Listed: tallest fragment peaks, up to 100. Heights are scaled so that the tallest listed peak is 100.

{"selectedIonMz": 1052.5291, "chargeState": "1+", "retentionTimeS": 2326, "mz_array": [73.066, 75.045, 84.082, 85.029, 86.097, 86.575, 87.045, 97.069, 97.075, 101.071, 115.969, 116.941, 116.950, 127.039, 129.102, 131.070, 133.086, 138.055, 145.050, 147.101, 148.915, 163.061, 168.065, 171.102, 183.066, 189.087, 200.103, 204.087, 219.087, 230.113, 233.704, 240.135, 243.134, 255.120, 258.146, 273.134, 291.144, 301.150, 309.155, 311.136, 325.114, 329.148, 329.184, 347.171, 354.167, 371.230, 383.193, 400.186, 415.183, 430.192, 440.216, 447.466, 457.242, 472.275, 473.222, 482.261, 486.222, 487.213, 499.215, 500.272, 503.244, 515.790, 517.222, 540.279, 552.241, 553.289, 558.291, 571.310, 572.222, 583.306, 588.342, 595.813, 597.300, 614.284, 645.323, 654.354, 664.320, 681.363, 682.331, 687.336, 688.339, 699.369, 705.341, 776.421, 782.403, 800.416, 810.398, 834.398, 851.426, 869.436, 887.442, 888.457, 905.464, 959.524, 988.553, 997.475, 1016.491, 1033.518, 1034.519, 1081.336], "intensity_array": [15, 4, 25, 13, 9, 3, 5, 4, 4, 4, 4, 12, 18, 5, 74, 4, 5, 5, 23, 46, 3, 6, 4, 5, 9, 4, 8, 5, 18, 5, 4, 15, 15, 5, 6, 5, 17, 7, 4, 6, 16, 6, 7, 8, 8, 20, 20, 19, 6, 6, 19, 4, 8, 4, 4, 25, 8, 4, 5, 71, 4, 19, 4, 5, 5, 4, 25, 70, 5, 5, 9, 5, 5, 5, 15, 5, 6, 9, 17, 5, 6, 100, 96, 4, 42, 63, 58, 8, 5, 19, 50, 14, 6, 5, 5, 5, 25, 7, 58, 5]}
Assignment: LEKEAQTSF 0.99
PTMs: none | Monoisotopic mass: 1051.5186 Da | Explained intensity: 48% | Cleavages seen: 7 of 8 | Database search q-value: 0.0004 | Source protein: ATP-dependent RNA helicase DDX1 (DDX1, Q92499) | Residues: 718-726 | Protein's organism: Homo sapiens
Identified fragments:
ion	m/z
immonium K-NH3	84.082
immonium L/I	86.097
immonium Q	101.071
internal-TS	189.087
internal-AQ	200.103
internal-QT	230.113
internal-EK-H2O	240.135
b2	243.134
internal-EK	258.146
internal-AQT	301.150
internal-EAQ-H2O	311.136
internal-EAQ	329.148
internal-KEA	329.184
y3	354.167
b3	371.230
internal-EAQT	430.192
internal-KEAQ	457.242
a4	472.275
b4-H2O	482.261
b4	500.272
b5	571.310
b6-H2O	681.363
b6	699.369
b7-H2O	782.403
b7	800.416
y7	810.398
b8-H2O	869.436
b8	887.442
parent-H2O	1034.519

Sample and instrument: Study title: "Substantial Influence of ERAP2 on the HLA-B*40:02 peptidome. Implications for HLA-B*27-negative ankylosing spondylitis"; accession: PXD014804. Source species: Homo sapiens. Sample details: strain: HMy2.C1R transfected with HLA-B*40:02; material: B lymphoblastoid cells; extract: HLA class I-bound peptides (W6/32 immunoaffinity, acid elution). The samples were not digested with a protease. The measurements used Q Exactive as the mass spectrometer and HCD for fragmentation.